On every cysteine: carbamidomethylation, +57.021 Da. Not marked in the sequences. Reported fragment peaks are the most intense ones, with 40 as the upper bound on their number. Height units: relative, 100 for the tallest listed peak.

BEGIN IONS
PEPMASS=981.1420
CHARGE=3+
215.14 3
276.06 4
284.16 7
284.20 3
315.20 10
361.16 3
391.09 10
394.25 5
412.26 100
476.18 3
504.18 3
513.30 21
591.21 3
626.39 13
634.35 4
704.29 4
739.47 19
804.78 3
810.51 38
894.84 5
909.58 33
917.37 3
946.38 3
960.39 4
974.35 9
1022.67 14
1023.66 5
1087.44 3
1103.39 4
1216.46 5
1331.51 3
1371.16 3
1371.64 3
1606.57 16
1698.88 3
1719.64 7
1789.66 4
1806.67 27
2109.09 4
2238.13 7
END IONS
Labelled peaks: 412.26 (y4); 810.51 (y8); 909.58 (y9); 1806.67 (b16); 513.30 (y5); 739.47 (y7); 1022.67 (y10); 626.39 (y6); 315.20 (y3); 391.09 (int CDD); 2238.13 (y21); 894.84 (b16-H2O^2+); 394.25 (y4-H2O); 2109.09 (y20); 960.39 (b17^2+); 704.29 (b6); 276.06 (int CD); 504.18 (int LCDD); 591.21 (b5); 476.18 (b4); 215.14 (int IT); 361.16 (b3); 1371.16 (y25^2+); 284.20 (int LVA)
Peptide: SLCDDLEGDTHGDFEDILVALITPPAK, 0.99
Mods: only the fixed ones
Calculated monoisotopic mass: 2940.4063 Da
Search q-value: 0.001
From protein: Annexin (anxa3b, A8E5E5)
Measured neutral mass: 2940.404 Da

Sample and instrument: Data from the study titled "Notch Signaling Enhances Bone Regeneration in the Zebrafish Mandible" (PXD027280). Species: Danio rerio. Experimental condition: material: regenerating mandible tissue. The protease here was trypsin. Acquired on Q Exactive HF. Where isotope peaks gave a fragment's charge, it was converted to its singly charged m/z.